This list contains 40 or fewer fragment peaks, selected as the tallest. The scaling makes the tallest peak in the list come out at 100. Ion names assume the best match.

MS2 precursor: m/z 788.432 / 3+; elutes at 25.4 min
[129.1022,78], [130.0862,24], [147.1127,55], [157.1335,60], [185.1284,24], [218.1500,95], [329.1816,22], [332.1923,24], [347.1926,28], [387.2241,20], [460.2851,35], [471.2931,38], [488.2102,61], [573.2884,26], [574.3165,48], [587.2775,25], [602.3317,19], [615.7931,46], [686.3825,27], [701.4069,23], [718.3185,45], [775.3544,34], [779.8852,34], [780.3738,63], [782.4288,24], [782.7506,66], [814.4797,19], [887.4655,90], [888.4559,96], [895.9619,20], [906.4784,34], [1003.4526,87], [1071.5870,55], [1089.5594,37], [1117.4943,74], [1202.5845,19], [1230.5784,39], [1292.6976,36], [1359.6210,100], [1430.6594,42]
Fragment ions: {"y1+": 147.1127, "y3+": 332.1923, "y4+": 460.2851, "b5+": 573.2884, "b6+": 686.3825, "b7+": 814.4797, "b15++": 895.9619, "y1-H2O+": 129.1022, "y1-NH3+": 130.0862, "y9-NH3+": 1089.5594, "y15-NH3++": 887.4655, "prec-H2O+++": 782.4288, "prec-NH3+++": 782.7506}
What it could be:
#1 SLRTDLKSELNEEQFIKANK, 0.90
PTMs: none | Molecular formula: C102H171N29O35 | Explained intensity: 29% | Bonds covered: 7 of 19 | Protein: Uncharacterized protein (Amuc_0326, B2UMW0) | Position in protein: 197-216 | Residues the ladder does not order: S1-D5, S8-F15, A18-N19
Probably co-isolated: RDTDVMGLDNLEAK, 2+, precursor 788.88. Ions: y2+ 218.1500, y3+ 347.1926, b4+ 488.2102, y5+ 574.3165, b5+ 587.2775, b6+ 718.3185, b9+ 1003.4526, b10+ 1117.4943, b11+ 1230.5784, b12+ 1359.6210, b13+ 1430.6594

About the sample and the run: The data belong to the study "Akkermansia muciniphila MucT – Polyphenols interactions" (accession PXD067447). The analysed material came from Akkermansia muciniphila ATCC BAA-835. Conditions of this sample: strain: MucT (ATCC BAA-835); material: cells; medium: basal medium; treatment: vehicle control; time: 21 h. Digestion protease: trypsin. Mass spectrometer Orbitrap Exploris 480, fragmentation HCD.